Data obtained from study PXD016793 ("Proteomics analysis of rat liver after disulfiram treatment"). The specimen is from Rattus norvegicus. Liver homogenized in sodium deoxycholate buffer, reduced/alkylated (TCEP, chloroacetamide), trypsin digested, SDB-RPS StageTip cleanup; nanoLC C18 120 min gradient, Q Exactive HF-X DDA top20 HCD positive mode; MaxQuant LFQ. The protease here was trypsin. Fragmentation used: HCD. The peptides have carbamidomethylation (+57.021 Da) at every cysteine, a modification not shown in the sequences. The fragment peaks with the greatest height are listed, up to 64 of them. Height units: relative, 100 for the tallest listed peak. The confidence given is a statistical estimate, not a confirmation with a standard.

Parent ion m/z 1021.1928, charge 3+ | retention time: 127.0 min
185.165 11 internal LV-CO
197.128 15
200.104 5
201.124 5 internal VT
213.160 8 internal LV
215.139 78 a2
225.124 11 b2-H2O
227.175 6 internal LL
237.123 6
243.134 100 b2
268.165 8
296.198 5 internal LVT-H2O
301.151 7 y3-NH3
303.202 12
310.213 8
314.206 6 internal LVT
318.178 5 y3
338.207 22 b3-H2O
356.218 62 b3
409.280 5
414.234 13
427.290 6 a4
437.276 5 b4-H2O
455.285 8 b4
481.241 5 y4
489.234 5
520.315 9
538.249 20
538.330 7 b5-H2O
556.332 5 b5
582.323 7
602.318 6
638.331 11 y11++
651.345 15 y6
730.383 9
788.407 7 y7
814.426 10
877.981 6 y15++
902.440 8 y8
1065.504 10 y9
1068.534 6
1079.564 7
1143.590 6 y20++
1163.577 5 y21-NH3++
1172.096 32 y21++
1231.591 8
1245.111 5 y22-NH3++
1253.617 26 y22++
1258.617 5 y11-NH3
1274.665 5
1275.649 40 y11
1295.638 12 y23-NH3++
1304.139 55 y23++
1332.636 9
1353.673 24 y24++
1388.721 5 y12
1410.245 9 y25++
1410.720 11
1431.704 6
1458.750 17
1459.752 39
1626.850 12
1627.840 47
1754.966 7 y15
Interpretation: ELLVTYGEDTADRPLLPIYNHLGYGNK
Confidence: near certain
Precursor error: +0.3 ppm | Intensity explained: 68% | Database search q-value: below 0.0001 | Residues whose order the peaks leave open: E1-L2, E8-D12, R13-L15, P17-I18, L22-G23, G25-K27